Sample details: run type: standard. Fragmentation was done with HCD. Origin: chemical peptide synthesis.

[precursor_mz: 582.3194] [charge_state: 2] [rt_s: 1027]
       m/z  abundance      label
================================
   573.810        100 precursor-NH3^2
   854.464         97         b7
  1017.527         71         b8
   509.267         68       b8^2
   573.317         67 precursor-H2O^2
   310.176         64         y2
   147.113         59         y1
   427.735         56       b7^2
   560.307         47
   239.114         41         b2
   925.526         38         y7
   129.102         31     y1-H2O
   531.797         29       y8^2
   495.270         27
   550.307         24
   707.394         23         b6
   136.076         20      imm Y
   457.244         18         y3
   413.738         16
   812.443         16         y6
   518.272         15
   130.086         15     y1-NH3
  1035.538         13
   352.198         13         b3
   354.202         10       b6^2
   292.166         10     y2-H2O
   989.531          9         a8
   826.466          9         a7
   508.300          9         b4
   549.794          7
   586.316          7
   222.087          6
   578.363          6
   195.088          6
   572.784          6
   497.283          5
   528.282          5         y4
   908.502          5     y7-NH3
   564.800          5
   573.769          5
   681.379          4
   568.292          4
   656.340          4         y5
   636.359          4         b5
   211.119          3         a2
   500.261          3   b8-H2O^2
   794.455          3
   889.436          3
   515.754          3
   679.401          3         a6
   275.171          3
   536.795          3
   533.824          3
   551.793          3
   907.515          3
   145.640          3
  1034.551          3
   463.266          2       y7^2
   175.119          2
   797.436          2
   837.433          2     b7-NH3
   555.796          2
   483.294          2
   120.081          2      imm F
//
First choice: THIRQAFYK
Est. probability: 0.99
Modified residues: none
Chemical formula: C54H82N16O13
Calculated monoisotopic mass: 1162.6247 Da
Observed mass: 1162.624 Da